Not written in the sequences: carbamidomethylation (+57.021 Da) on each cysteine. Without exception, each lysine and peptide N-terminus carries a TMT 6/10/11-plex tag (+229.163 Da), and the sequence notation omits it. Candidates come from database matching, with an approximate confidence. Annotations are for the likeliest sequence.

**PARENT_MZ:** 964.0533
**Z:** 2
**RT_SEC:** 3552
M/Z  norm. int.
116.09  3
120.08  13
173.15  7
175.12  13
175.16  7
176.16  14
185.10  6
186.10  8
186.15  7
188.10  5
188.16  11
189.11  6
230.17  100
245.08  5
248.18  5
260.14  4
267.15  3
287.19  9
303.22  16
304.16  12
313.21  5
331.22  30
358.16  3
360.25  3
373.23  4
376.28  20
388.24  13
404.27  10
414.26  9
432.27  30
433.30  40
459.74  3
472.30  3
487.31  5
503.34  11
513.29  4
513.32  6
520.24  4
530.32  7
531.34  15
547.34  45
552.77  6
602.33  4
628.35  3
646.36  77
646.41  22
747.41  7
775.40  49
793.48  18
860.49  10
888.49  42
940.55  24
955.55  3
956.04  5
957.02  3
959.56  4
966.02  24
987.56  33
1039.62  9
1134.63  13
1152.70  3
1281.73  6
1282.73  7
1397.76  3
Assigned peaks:
376.28 → y1
433.30 → y2
547.34 → y3
646.41 → y4
793.48 → y5
940.55 → y6
1039.62 → y7
1152.70 → y8
331.22 → b1
432.27 → b2
531.34 → b3
646.36 → b4
775.40 → b5
888.49 → b6
987.56 → b7
1134.63 → b8
530.32 → y3-NH3
414.26 → b2-H2O
513.32 → b3-H2O
628.35 → b4-H2O
303.22 → a1
404.27 → a2
503.34 → a3
747.41 → a5
860.49 → a6
959.56 → a7
955.55 → parent-NH3++
245.08 → int DE
358.16 → int DEL
120.08 → F immonium
230.17 → cleaved tag
956.04 → parent-NH3++ isotope
Peptide: TTVDELVFFVNGK (prob. 99%)
Precursor error: +2.7 ppm | Intensity explained: 76% | Bonds covered: 12 of 12 | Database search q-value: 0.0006 | Measured neutral mass: 1926.092 Da | Residues the ladder does not order: none

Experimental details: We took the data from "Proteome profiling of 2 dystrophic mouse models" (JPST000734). Origin (species): Mus musculus. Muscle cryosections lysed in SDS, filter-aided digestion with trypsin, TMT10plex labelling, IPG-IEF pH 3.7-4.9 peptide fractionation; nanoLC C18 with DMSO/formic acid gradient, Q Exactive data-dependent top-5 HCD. Proteins were digested with trypsin. Mass spectrometer: Q Exactive. Fragmentation method: HCD.